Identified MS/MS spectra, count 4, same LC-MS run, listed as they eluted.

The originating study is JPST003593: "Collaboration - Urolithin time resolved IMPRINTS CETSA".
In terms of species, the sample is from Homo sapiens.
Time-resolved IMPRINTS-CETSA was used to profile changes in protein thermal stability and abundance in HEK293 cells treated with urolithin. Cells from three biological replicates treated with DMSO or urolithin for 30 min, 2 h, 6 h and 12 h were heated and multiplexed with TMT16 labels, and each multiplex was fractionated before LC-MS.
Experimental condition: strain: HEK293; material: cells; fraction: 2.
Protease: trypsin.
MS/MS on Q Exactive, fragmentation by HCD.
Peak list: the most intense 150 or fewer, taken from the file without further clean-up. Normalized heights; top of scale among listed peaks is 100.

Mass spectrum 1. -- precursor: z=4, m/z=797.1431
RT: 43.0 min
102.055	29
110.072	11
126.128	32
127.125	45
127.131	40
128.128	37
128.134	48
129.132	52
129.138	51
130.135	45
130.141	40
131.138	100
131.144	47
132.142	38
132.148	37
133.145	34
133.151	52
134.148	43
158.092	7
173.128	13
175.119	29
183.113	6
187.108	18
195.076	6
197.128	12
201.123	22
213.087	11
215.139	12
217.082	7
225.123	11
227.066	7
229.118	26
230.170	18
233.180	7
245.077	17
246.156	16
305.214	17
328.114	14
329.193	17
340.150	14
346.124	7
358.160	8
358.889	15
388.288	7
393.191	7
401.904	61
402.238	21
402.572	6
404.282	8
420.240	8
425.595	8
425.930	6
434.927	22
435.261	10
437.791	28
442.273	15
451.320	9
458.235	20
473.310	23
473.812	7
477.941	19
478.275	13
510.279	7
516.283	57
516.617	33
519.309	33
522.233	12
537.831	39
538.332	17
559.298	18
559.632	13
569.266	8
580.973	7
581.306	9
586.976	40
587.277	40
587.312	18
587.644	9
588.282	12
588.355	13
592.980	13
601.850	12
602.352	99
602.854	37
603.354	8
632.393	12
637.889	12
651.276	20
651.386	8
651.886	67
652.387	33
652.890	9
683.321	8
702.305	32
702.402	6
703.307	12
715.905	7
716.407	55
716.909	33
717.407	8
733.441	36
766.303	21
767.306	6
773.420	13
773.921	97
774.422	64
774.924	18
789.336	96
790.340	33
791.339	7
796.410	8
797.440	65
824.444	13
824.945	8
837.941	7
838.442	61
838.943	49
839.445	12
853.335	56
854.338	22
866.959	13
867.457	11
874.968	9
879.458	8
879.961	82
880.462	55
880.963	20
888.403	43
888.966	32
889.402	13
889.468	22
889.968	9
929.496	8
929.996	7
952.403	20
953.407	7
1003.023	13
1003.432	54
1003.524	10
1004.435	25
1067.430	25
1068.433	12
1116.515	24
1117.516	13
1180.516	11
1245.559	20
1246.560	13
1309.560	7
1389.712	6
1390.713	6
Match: (tmtpro)-HK(tmtpro)AEEVEDETVELDVSDEEM(ox)AR with an M+1 precursor
Conf.: almost certain
Chemical formula: C120[13C]14H216N30[15N]4O52S
Fragment annotation: reporter at 131.138 | b5 2+ at 602.352 | b8 2+ at 773.921 | y7-CH4SO at 789.336 | b10-H2O 2+ at 879.961 | b6 2+ at 651.886 | b8 2+ isotope at 774.422 | b5 3+ at 401.904 | b9 2+ at 838.442 | b8 3+ at 516.283 | y7 at 853.335 | b7 2+ at 716.407 | b10-H2O 2+ isotope at 880.462 | y9-CH4SO at 1003.432 | reporter at 129.132 | reporter at 133.151 | reporter at 129.138 | b9 2+ isotope at 838.943 | reporter at 128.134 | reporter at 131.144 | reporter at 127.125 | reporter at 130.135 | reporter at 134.148 | y8-CH4SO at 888.403 | reporter at 127.131 | y5-CH4SO at 587.277 | reporter at 130.141 | b4 2+ at 537.831 | reporter at 132.142 | reporter at 132.148 | b5 2+ isotope at 602.854 | reporter at 128.128 | reporter at 133.145 | b7 2+ isotope at 716.909 | b6 2+ isotope at 652.387 | y7-CH4SO isotope at 790.340 | b8 3+ isotope at 516.617 | y6-CH4SO at 702.305 | b10 2+ at 888.966 | reporter at 126.128 | y1 at 175.119 | immonium E at 102.055 | b2 2+ at 437.791 | internal EV at 229.118 | y9 at 1067.430 | y9-CH4SO isotope at 1004.435 | y10-CH4SO at 1116.515 | b3 2+ at 473.310 | b10 2+ isotope at 889.468 | internal TV at 201.123 | b6 3+ at 434.927 | y7 isotope at 854.338 | b5 3+ isotope at 402.238 | y6 at 766.303 | y4-CH4SO at 458.235 | y11-CH4SO at 1245.559 | y5 at 651.276 | b10-H2O 2+ 2nd isotope at 880.963 | y8 at 952.403 | b7 3+ at 477.941 | b9 3+ at 559.298 | b8 2+ 2nd isotope at 774.924 | internal VS at 187.108 | y3-CH4SO at 329.193 | internal ED at 245.077 | b4 2+ isotope at 538.332 | cleaved tag at 305.214 | y2 at 246.156 | b1 at 442.273 | b4 3+ at 358.889 | internal DET-H2O at 328.114 | internal EEV-H2O at 340.150 | b7 3+ isotope at 478.275 | y11-CH4SO isotope at 1246.560 | internal TV-CO at 173.128 | b12 2+ at 1003.023 | y10-CH4SO isotope at 1117.516 | y8-CH4SO isotope at 889.402 | b9 3+ isotope at 559.632 | b10 3+ at 592.980 | y4 at 522.233 | y9 isotope at 1068.433 | b9 2+ 2nd isotope at 839.445 | y5-CH4SO isotope at 588.282 | y6-CH4SO isotope at 703.307 | y10 at 1180.516 | immonium H at 110.072 | b6 3+ isotope at 435.261 | b12 2+ isotope at 1003.524 | b10 2+ 2nd isotope at 889.968 | b6 2+ 2nd isotope at 652.890 | b7 2+ 2nd isotope at 717.407 | b5 2+ 2nd isotope at 603.354 | internal EEV at 358.160 | b11-H2O 2+ at 929.496 | internal ED-CO at 217.082 | internal ED-H2O at 227.066 | y1-NH3 at 158.092 | internal DET at 346.124 | y3 at 393.191 | y8 isotope at 953.407 | y7-CH4SO 2nd isotope at 791.339 | b11-H2O 2+ isotope at 929.996 | b3 2+ isotope at 473.812 | y11 at 1309.560 | y6 isotope at 767.306 | internal TV-H2O at 183.113 | b5 3+ 2nd isotope at 402.572

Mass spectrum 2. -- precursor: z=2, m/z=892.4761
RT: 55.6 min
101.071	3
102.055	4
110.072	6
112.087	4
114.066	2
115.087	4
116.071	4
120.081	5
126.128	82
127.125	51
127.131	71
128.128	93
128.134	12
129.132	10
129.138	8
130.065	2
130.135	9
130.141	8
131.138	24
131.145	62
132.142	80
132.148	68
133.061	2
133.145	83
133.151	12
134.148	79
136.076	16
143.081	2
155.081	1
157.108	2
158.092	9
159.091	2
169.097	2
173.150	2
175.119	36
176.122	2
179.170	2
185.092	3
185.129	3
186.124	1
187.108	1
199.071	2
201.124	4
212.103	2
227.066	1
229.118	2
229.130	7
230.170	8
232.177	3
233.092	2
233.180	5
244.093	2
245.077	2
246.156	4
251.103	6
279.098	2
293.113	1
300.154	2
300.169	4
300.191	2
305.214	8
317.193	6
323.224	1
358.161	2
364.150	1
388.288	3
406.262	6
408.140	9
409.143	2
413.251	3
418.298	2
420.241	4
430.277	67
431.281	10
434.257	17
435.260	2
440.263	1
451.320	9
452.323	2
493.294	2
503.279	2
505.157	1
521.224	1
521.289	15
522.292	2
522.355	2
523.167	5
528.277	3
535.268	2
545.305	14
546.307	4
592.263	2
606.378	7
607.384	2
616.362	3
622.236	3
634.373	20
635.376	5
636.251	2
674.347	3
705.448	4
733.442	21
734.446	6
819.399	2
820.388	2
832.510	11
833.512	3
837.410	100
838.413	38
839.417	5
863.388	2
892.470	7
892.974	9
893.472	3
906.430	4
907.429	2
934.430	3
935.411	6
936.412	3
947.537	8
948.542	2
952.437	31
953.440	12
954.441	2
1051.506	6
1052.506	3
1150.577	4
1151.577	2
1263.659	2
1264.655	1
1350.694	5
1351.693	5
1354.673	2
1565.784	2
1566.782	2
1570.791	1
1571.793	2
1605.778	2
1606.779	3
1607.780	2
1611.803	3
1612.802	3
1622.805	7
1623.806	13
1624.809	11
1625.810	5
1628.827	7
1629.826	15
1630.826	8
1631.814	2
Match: (tmtpro)-ESLVVN(deam)YEDLAAR
Conf.: almost certain
Chemical formula: C72[13C]7H127N17[15N]2O27; Error: +2.9 ppm
Fragment annotation: y7 at 837.410 | reporter at 128.128 | reporter at 133.145 | reporter at 126.128 | reporter at 132.142 | reporter at 134.148 | reporter at 127.131 | reporter at 132.148 | y4 at 430.277 | reporter at 131.145 | reporter at 127.125 | y7 isotope at 838.413 | y1 at 175.119 | y8 at 952.437 | reporter at 131.138 | b4 at 733.442 | b3 at 634.373 | b1 at 434.257 | immonium Y at 136.076 | b2 at 521.289 | y5 at 545.305 | y8 isotope at 953.440 | reporter at 128.134 | reporter at 133.151 | b5 at 832.510 | y4 isotope at 431.281 | reporter at 129.132 | y1-NH3 at 158.092 | internal N(deam)YE at 408.140 | reporter at 130.135 | prec 2+ isotope at 892.974 | cleaved tag at 305.214 | reporter at 129.138 | b6 at 947.537 | reporter at 130.141 | a3 at 606.378 | y2-NH3 at 229.130 | prec 2+ at 892.470 | y8-NH3 at 935.411 | a1 at 406.262 | internal N(deam)Y-CO at 251.103 | b4 isotope at 734.446 | y3 at 317.193 | y9 at 1051.506 | internal N(deam)YED at 523.167 | y12 at 1350.694 | y7 2nd isotope at 839.417 | b3 isotope at 635.376 | y12 isotope at 1351.693 | y3-NH3 at 300.169 | internal SL at 201.124 | immonium R-NH3 at 112.087 | y2 at 246.156 | y5 isotope at 546.307 | internal AA-CO at 115.087 | immonium E at 102.055 | a4 at 705.448 | y10 at 1150.577 | internal LA at 185.129 | y6 at 674.347 | prec 2+ 2nd isotope at 893.472 | y8-H2O at 934.430 | b5 isotope at 833.512 | b3-H2O at 616.362 | y8-NH3 isotope at 936.412 | y4-NH3 at 413.251 | y5-NH3 at 528.277 | y9 isotope at 1052.506 | internal DL at 229.118 | internal N(deam)Y at 279.098 | b6 isotope at 948.542 | a2 at 493.294 | y8 2nd isotope at 954.441 | b9 at 1354.673 | internal ED at 245.077 | y7-NH3 at 820.388 | a3 isotope at 607.384 | y11 at 1263.659 | y7-H2O at 819.399 | b2-H2O at 503.279 | internal EDL at 358.161 | b1 isotope at 435.260 | y1 isotope at 176.122 | y1-H2O at 157.108 | internal DLA at 300.154 | internal N(deam)YE isotope at 409.143 | y10 isotope at 1151.577 | internal AA at 143.081 | internal SLV at 300.191 | b2 isotope at 522.292 | internal ED-H2O at 227.066 | internal YE at 293.113 | internal YEDL at 521.224 | y11 isotope at 1264.655

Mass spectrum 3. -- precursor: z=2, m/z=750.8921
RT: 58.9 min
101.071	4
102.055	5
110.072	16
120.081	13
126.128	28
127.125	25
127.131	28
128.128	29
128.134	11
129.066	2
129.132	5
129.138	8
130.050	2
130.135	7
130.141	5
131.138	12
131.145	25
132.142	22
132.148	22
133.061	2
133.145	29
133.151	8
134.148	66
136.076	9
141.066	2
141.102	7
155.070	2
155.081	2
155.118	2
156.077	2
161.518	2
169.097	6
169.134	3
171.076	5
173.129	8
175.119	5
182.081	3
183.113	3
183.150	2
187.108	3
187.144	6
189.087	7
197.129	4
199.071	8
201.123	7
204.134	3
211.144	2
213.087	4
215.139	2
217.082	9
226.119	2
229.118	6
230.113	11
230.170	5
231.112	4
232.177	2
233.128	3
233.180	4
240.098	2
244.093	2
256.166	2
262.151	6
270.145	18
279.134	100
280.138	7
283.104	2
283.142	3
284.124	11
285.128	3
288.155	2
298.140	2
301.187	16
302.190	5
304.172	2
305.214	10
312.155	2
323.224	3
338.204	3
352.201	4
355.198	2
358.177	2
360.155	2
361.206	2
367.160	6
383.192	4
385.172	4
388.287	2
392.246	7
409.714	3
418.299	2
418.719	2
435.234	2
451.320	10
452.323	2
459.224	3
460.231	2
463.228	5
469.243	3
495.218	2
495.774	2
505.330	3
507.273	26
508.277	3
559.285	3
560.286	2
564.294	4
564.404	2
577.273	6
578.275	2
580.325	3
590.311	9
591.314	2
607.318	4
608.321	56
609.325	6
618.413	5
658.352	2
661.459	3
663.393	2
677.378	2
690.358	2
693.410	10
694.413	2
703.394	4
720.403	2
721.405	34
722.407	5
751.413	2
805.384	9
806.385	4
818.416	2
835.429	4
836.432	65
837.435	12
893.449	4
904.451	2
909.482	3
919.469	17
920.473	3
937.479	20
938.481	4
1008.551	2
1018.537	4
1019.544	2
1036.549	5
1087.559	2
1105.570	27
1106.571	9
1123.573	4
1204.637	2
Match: (tmtpro)-SDTIDTVSVPY
Conf.: almost certain
Chemical formula: C60[13C]7H106N12[15N]2O24; Error: +1.1 ppm
Fragment annotation: y2 at 279.134 | reporter at 134.148 | b5 at 836.432 | b3 at 608.321 | b4 at 721.405 | reporter at 133.145 | reporter at 128.128 | reporter at 127.131 | reporter at 126.128 | b8-H2O at 1105.570 | b2 at 507.273 | reporter at 127.125 | reporter at 131.145 | reporter at 132.142 | reporter at 132.148 | b6 at 937.479 | internal TVS-H2O at 270.145 | b6-H2O at 919.469 | reporter at 131.138 | b5 isotope at 837.435 | reporter at 128.134 | a4 at 693.410 | cleaved tag at 305.214 | b3-H2O at 590.311 | internal DT at 217.082 | immonium Y at 136.076 | b8-H2O isotope at 1106.571 | reporter at 133.151 | internal TV-CO at 173.129 | internal DT-H2O at 199.071 | reporter at 129.138 | reporter at 130.135 | internal TV at 201.123 | y2 isotope at 280.138 | internal DT-CO at 189.087 | b1 at 392.246 | b3 isotope at 609.325 | internal TI-CO at 187.144 | internal ID at 229.118 | internal VS-H2O at 169.097 | b7 at 1036.549 | b4 isotope at 722.407 | reporter at 129.132 | reporter at 130.141 | b4-H2O at 703.394 | b8 at 1123.573 | b7-H2O at 1018.537 | b6 isotope at 938.481 | internal VP at 197.129 | y1 at 182.081 | internal VS at 187.108 | b6-H2O isotope at 920.473 | internal TV-H2O at 183.113 | b2 isotope at 508.277 | a6 at 909.482 | internal VP-CO at 169.134 | a3 at 580.325 | internal TI at 215.139 | b5-H2O at 818.416 | b9-H2O at 1204.637 | b7-H2O isotope at 1019.544 | a4 isotope at 694.413 | b3-H2O isotope at 591.314 | internal TVS at 288.155 | a7 at 1008.551

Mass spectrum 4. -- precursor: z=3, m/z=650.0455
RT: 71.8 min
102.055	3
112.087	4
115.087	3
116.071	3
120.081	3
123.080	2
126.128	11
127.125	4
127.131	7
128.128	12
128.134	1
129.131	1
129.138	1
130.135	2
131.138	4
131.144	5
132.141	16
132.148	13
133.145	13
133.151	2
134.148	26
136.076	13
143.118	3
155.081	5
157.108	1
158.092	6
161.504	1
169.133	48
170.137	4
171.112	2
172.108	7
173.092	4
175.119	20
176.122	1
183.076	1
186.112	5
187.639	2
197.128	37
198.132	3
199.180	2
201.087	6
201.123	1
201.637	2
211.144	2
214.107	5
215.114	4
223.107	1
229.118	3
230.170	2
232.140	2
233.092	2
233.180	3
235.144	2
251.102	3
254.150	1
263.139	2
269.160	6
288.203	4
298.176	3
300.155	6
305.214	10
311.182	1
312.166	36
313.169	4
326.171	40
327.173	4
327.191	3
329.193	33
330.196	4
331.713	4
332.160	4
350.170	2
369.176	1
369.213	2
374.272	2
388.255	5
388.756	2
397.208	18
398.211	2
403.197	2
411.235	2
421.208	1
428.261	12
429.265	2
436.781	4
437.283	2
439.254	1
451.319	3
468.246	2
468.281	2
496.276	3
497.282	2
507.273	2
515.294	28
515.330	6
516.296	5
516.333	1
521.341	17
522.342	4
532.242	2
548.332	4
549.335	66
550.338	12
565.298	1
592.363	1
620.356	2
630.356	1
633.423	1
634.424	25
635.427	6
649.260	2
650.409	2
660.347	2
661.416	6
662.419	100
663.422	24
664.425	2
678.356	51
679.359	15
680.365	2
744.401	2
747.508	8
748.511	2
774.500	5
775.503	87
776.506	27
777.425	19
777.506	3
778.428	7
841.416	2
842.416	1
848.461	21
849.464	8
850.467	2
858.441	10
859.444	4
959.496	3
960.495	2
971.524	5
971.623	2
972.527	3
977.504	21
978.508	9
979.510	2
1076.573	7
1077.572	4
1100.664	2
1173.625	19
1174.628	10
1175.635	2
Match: (tmtpro)-PFLLPVEAVYSVPGR
Conf.: almost certain
Chemical formula: C87[13C]7H147N19[15N]2O23; Error: -0.4 ppm
Fragment annotation: b3 at 662.419 | b4 at 775.503 | b2 at 549.335 | y6 at 678.356 | internal PV-CO at 169.133 | internal PVE at 326.171 | internal PV at 197.128 | y3-NH3 at 312.166 | y3 at 329.193 | y5 at 515.294 | b4 isotope at 776.506 | reporter at 134.148 | a3 at 634.424 | b3 isotope at 663.422 | y8 at 848.461 | y9 at 977.504 | y1 at 175.119 | y11 at 1173.625 | y7 at 777.425 | internal PVEA at 397.208 | a2 at 521.341 | reporter at 132.141 | y6 isotope at 679.359 | immonium Y at 136.076 | reporter at 133.145 | reporter at 132.148 | y4 at 428.261 | b2 isotope at 550.338 | reporter at 128.128 | reporter at 126.128 | cleaved tag at 305.214 | y11 isotope at 1174.628 | y9 isotope at 978.508 | a4 at 747.508 | y8 isotope at 849.464 | y10 at 1076.573 | y7 isotope at 778.428 | reporter at 127.131 | a3 isotope at 635.427 | internal VEA at 300.155 | internal EA at 201.087 | y1-NH3 at 158.092 | y5 isotope at 516.296 | reporter at 131.144 | internal PG at 155.081 | internal PVE isotope at 327.173 | y2-NH3 at 215.114 | internal VYS-H2O at 332.160 | reporter at 127.125 | y10 isotope at 1077.572 | internal EA-CO at 173.092 | y3-NH3 isotope at 313.169 | y3 isotope at 330.196 | immonium R-NH3 at 112.087 | internal PV-CO isotope at 170.137 | a2 isotope at 522.342 | reporter at 131.138 | immonium F at 120.081 | internal YS at 251.102 | y9-H2O at 959.496 | internal PVEAV at 496.276 | immonium E at 102.055 | internal PV isotope at 198.132 | b4 2nd isotope at 777.506 | internal VE at 229.118 | internal AV-CO at 143.118 | internal YS-H2O at 233.092 | y6-H2O at 660.347 | b3 2nd isotope at 664.425 | internal VY-CO at 235.144 | internal LP at 211.144 | y4 isotope at 429.265 | a1 at 374.272 | reporter at 133.151 | y9 2nd isotope at 979.510 | a4 isotope at 748.511 | y4-NH3 at 411.235 | b6 at 971.623 | internal VY at 263.139 | reporter at 130.135 | b7 at 1100.664 | internal PVEA isotope at 398.211 | y6 2nd isotope at 680.365 | internal VYS at 350.170 | y2 at 232.140 | y11 2nd isotope at 1175.635 | internal PVEAV isotope at 497.282 | y9-H2O isotope at 960.495 | internal AV at 171.112 | y8 2nd isotope at 850.467 | reporter at 128.134 | internal YS-CO at 223.107 | reporter at 129.138 | y1-H2O at 157.108 | internal VE-CO at 201.123 | internal LPVE at 439.254 | internal EA-H2O at 183.076 | reporter at 129.131 | y3-H2O at 311.182 | internal VPG at 254.150 | internal AVYS at 421.208 | y1 isotope at 176.122